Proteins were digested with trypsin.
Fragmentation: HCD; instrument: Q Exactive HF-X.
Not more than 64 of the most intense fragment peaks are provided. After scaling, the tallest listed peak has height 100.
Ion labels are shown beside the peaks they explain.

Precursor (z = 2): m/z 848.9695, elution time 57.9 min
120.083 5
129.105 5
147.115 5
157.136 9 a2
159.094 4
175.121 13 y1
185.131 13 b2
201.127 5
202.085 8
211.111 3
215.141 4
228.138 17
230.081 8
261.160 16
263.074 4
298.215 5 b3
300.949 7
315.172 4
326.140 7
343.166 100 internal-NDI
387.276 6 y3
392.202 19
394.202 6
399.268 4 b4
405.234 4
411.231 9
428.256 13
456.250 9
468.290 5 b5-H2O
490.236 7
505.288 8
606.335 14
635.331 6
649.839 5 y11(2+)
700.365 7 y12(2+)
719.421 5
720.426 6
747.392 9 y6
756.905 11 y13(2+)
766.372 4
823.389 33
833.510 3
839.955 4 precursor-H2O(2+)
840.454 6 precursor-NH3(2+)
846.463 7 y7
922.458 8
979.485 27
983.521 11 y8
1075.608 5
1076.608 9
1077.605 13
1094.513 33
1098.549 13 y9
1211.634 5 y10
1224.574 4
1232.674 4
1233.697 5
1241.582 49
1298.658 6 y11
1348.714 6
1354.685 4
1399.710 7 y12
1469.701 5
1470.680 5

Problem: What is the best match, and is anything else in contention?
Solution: AILTSIDHVMNDIVR - 99%

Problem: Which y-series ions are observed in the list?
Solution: y1, y3, y6, y7, y8, y9, y10, y11, y12 and y13.

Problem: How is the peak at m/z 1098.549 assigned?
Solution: The peak at m/z 1098.549 is assigned to y9, which represents the last 9 residues (DHVMNDIVR), charge 1+.

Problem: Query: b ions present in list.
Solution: b2, b3 and b4.

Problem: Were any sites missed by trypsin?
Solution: No, none.